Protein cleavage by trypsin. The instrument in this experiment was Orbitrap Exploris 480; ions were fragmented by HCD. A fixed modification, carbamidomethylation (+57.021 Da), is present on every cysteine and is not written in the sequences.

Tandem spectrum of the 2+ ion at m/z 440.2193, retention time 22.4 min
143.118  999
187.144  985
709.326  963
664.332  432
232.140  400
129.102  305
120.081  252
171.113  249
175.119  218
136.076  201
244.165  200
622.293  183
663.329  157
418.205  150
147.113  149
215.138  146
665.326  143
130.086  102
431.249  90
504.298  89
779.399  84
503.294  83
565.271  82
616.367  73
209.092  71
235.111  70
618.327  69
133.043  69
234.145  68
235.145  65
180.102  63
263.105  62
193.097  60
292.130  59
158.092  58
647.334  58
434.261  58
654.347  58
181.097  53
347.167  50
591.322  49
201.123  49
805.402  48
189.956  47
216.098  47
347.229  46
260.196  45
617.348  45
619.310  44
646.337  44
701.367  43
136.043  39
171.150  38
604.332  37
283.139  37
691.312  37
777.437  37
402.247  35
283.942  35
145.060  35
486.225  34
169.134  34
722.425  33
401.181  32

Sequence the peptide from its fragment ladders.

Since the precursor at m/z 440.2193 has charge 2+, its neutral mass is 878.424 Da.

Beginning at water plus a proton (19.018), read the y ions from the C-terminus:
y1 175.119: +156.101 = R
y2 232.140: +57.021 = G
y3 347.167: +115.027 = D
y4 418.205: +71.038 = A
y5 565.271: +147.066 = F
y6 622.293: +57.022 = G
y7 709.326: +87.033 = S
Final y -> MH+: 170.11 = a gap that fits A + V, or G + L/I (order open)

The steps fix [170.11 Da]SGFADGR, where a mass stands for residues that they leave open.

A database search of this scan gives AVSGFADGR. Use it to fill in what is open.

The gap of 170.11 is AV, calculated 170.106.
The peptide's calculated mass is 878.425 Da.

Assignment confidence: 0.99
Peak assignments: imm. F = 120.081, a2 = 143.118, int SG = 145.060, y1-NH3 = 158.092, b2 = 171.113, y1 = 175.119, y2 = 232.140, y5 2+ = 283.139, int SGF = 292.130, y3 = 347.167, y4-NH3 = 401.181, y4 = 418.205, y5 = 565.271, y6 = 622.293, y7-H2O = 691.312, y7 = 709.326